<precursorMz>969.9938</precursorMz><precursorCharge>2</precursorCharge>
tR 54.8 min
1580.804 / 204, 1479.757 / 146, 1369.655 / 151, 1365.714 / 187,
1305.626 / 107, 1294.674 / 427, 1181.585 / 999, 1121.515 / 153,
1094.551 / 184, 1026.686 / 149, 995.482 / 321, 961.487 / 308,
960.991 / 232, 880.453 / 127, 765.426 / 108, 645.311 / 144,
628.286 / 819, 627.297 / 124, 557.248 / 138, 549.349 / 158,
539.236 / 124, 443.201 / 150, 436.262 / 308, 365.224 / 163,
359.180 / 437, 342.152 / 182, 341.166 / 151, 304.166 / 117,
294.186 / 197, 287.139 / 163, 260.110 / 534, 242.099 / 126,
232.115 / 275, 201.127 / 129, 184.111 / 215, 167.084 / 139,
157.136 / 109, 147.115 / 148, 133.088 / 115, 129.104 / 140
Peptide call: QMVTNAISVDDTDIAAFK
Estimated probability: 0.99
PTMs: none | Chemical formula: C83H135N21O30S | Precursor mass error: +16.8 ppm | Bonds covered: 15 of 17 | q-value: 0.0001
Explained peaks: 147.115 y1 | 294.186 y2 | 365.224 y3 | 436.262 y4 | 549.349 y5 | 765.426 y7 | 880.453 y8 | 995.482 y9 | 1094.551 y10 | 1181.585 y11 | 1294.674 y12 | 1365.714 y13 | 1479.757 y14 | 1580.804 y15 | 260.110 b2 | 359.180 b3 | 645.311 b6 | 129.104 y1-H2O | 242.099 b2-H2O | 341.166 b3-H2O | 342.152 b3-NH3 | 443.201 b4-NH3 | 557.248 b5-NH3 | 627.297 b6-H2O | 628.286 b6-NH3 | 232.115 a2 | 960.991 precursor-H2O^2 | 961.487 precursor-NH3^2 | 201.127 VT internal | 287.139 TNA internal

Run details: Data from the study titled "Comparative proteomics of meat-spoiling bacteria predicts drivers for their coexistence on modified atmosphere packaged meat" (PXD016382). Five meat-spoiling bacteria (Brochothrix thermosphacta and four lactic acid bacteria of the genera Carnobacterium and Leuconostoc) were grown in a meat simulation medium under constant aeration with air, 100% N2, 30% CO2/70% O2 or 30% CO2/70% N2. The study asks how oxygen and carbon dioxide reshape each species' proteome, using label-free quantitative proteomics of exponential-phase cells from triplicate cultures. The sample: material: bacterial cells; medium: meat simulation medium; time: exponential growth phase. Digestion enzyme: trypsin. The spectra come from Q Exactive HF-X, and fragmentation was by HCD.